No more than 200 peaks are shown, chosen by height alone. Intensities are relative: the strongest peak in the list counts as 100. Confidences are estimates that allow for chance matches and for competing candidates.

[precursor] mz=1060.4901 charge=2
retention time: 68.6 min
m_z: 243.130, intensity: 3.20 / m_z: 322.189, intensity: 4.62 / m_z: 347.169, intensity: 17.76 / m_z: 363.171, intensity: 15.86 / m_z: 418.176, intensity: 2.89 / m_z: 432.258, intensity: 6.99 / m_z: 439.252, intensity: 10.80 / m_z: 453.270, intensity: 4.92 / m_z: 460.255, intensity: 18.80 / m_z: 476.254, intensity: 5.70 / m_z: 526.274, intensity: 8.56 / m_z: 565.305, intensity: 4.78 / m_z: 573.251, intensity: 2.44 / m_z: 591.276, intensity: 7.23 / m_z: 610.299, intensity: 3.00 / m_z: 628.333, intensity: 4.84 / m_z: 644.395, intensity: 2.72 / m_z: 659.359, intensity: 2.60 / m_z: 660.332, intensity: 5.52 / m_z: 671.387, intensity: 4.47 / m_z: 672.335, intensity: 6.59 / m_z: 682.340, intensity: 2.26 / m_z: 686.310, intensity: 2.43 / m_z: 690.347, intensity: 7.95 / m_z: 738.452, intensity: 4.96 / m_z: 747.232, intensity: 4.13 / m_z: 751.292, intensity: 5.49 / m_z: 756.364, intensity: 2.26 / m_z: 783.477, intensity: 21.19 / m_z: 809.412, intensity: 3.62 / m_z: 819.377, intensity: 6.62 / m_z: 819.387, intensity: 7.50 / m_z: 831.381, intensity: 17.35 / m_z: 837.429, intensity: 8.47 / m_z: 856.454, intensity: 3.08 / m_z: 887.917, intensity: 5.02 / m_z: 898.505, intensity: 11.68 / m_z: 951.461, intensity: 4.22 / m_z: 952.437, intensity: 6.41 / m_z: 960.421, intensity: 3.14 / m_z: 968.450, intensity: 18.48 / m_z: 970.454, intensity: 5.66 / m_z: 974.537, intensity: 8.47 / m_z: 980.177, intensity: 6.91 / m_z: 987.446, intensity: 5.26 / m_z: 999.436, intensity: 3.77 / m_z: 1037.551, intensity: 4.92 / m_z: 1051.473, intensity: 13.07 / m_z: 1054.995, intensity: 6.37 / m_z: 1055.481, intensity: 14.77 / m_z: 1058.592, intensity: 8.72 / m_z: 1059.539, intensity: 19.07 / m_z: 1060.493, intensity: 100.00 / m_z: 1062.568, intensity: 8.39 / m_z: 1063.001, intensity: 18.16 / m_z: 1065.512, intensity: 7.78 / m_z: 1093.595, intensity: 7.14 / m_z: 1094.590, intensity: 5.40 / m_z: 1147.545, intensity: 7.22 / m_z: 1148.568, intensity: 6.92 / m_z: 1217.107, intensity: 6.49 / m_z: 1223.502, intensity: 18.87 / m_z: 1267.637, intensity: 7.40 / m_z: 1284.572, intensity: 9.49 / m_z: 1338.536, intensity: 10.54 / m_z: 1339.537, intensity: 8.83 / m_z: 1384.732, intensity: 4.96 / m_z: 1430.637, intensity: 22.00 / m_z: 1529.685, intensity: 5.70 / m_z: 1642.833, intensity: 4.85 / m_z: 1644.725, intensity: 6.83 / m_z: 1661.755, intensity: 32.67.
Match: SQFLDVFNNSPDETGFFR (prob. 99%)
Calculated monoisotopic mass: 2118.9647 Da | Precursor error: +0.5 ppm | Explained intensity: 39% | Backbone bonds with an ion: 11 of 17 | Order not fixed by the main ion series: S1-F3, P11-D12, E13-T14, G15-F16, F17-R18
Peak annotations:
y2+ 322.189
b3+ 363.171
b4+ 476.254
y4+ 526.274
b5+ 591.276
y5-NH3+ 610.299
b6-H2O+ 672.335
b6+ 690.347
y6+ 756.364
b7-H2O+ 819.387
b7+ 837.429
b8+ 951.461
y8+ 968.450
precursor-H2O++ 1051.473
y9+ 1055.481
precursor++ 1060.493
b9+ 1065.512
y12+ 1430.637
y13+ 1529.685
y14+ 1644.725

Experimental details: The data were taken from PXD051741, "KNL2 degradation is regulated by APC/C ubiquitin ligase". In terms of species, the sample is from Arabidopsis thaliana. The sample: extract: IgG bead affinity purification, in-gel tryptic digest. The peptides come from proteins digested with trypsin. Data were collected on maXis.